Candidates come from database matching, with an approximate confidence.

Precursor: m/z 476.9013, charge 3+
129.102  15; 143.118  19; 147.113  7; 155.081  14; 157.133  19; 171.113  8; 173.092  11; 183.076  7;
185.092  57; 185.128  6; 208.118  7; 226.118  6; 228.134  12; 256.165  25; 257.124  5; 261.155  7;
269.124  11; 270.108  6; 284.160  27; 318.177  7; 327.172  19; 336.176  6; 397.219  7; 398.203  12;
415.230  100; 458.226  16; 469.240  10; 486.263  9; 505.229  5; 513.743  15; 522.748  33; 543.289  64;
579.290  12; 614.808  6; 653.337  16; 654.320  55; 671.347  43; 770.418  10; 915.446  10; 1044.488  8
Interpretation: EAAIESEMRHQK
ID confidence: 0.90
Modifications: none
Formula: C58H97N19O21S
Theoretical neutral mass: 1427.6827 Da
Precursor mass error: -0.4 ppm
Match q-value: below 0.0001
Species: Trichoplusia ni
Measured neutral mass: 1427.682 Da
Stretches of unproven order: E1-A2, S6-Q11
Peak annotations: 129.102 is y1-H2O | 147.113 is y1 | 173.092 is a2 | 183.076 is b2-H2O | 458.226 is y7++ | 513.743 is y8-H2O++ | 522.748 is y8++ | 579.290 is y9++ | 614.808 is y10++ | 915.446 is y7 | 1044.488 is y8

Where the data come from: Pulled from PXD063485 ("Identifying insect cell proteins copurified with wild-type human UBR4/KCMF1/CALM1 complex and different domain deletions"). Taxonomy: Trichoplusia ni. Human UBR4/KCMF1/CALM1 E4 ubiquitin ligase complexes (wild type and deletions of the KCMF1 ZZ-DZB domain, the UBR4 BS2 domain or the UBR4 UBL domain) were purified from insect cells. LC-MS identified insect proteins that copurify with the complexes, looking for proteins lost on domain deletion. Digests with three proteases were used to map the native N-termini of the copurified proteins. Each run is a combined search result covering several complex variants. The sample: strain: High Five cells; material: purified recombinant human UBR4/KCMF1/CALM1 complex with copurified insect proteins; extract: HisTrap affinity and size-exclusion purification. Proteolytic enzyme: trypsin. Acquisition: HCD on Orbitrap Exploris 480.